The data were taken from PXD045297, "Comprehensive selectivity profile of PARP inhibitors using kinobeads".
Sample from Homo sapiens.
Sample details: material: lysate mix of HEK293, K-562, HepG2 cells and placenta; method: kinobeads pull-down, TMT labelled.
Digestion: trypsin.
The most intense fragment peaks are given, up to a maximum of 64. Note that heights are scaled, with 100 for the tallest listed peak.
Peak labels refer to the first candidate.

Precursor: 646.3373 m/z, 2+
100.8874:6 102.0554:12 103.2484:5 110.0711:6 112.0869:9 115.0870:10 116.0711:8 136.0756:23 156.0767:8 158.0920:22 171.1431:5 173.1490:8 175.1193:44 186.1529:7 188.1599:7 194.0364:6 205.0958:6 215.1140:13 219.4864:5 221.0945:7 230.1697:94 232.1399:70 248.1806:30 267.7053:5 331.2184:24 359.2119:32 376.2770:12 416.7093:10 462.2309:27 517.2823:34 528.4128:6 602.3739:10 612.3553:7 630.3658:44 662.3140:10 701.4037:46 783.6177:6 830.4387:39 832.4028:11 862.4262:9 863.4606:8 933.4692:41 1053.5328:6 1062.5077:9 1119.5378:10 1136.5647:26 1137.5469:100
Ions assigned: 102.0554 -> E immonium | 112.0869 -> R-NH3 immonium | 158.0920 -> y1-NH3+ | 175.1193 -> y1+ | 215.1140 -> y2-NH3+ | 230.1697 -> whole tag | 232.1399 -> y2+ | 331.2184 -> a1+ | 359.2119 -> b1+ | 462.2309 -> y4+ | 517.2823 -> b3+ | 602.3739 -> a4+ | 612.3553 -> b4-H2O+ | 630.3658 -> b4+ | 662.3140 -> y6+ | 701.4037 -> b5+ | 830.4387 -> b6+ | 862.4262 -> y8+ | 933.4692 -> y9+
Best candidate: (+229.16)-EASLAETEGR - very high
Modifications: a TMT 6/10/11-plex tag on the N-terminus; Chemical formula: C50[13C]4H91N14[15N]O21; Monoisotopic mass: 1290.6618 Da; Precursor error: -1.4 ppm; Share of listed intensity explained: 62%; Cleavages seen: 8 of 9; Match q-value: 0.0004; From protein: Keratin, type I cytoskeletal 10 (KRT10, P13645); Location: 390-399; Precursor neutral mass: 1290.660 Da; Specificity: one end was not made by the enzyme; Residues the ladder does not order: T7-E8